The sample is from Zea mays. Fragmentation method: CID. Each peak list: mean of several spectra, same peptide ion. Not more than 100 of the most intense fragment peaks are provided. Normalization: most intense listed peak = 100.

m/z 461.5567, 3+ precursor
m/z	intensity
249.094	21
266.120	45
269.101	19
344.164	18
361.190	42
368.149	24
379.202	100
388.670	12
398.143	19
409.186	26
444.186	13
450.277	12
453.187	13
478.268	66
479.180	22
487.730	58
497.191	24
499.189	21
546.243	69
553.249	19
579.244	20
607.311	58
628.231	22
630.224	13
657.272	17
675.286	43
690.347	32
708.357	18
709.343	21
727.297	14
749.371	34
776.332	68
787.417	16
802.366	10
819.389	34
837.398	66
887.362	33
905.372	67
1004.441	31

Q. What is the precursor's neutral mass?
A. From (m/z − 1.00728) × 3 we get 1381.648 Da.

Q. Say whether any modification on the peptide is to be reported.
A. Modifications to report: none.

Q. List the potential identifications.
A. HQIVETEHMMK, probability 0.99

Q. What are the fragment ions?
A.
409.19,y(3)
546.24,y(4)
675.29,y(5)
776.33,y(6)
388.67,y(6)^2+
905.37,y(7)
453.19,y(7)^2+
1004.44,y(8)
266.12,b(2)
379.20,b(3)
478.27,b(4)
607.31,b(5)
708.36,b(6)
837.40,b(7)
487.73,b(8)^2+
553.25,b(9)^2+
657.27,y(5)-H2O
887.36,y(7)-H2O
444.19,y(7)-H2O^2+
249.09,b(2)-NH3
361.19,b(3)-H2O
690.35,b(6)-H2O
819.39,b(7)-H2O
450.28,a(4)
269.10,internal-HM
368.15,internal-TEH
398.14,internal-EHM
497.19,internal-ETEH
499.19,internal-TEHM

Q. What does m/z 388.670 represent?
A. m/z: 388.670 | Ion: y(6)^2+ | Description: the last 6 residues (TEHMMK), charge 2+

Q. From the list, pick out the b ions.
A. b2, b3, b4, b5, b6, b7, b8 and b9.

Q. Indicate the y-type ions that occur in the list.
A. y3, y4, y5, y6, y7 and y8.